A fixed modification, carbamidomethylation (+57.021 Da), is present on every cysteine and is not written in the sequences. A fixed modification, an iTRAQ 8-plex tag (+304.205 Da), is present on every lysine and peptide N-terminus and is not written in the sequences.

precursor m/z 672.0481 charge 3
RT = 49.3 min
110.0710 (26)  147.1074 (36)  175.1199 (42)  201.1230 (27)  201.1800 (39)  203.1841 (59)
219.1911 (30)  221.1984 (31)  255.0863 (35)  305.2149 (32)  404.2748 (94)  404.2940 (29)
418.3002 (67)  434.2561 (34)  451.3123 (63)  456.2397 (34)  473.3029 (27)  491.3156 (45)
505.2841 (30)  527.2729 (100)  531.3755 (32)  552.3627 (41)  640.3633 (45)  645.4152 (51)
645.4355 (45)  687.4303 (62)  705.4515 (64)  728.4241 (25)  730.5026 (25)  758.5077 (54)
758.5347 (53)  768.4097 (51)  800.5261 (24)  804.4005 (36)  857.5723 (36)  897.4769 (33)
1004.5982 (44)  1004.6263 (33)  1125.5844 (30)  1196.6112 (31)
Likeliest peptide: VSLTLADLEQLAGSHR
Estimated probability: 0.99
Monoisotopic mass: 2013.1162 Da
Error: +3.1 ppm
Backbone bonds with an ion: 10 of 15
Organism: Mus musculus
Fragment ions: immonium H = 110.0710; y1 = 175.1199; internal SL = 201.1230; cleaved tag = 305.2149; y4 = 456.2397; b2-18 = 473.3029; b2 = 491.3156; y5 = 527.2729; y6 = 640.3633; b4-18 = 687.4303; b4 = 705.4515; y7 = 768.4097; b5-18 = 800.5261; b7 = 1004.5982; y10 = 1125.5844; y11 = 1196.6112

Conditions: Source species: Mus musculus. Experimental condition: material: cultured fibroblast cells; time: 24 h treatment; medium: DMEM with 10% fetal bovine serum; mixed in run: normal NIH-3T3 and Ras-transformed NIH-3T3 cells treated with vehicle (DMSO), geldanamycin, PU-H71 or pochoxime A. The proteins had been digested by trypsin. Data acquired on TripleTOF 5600.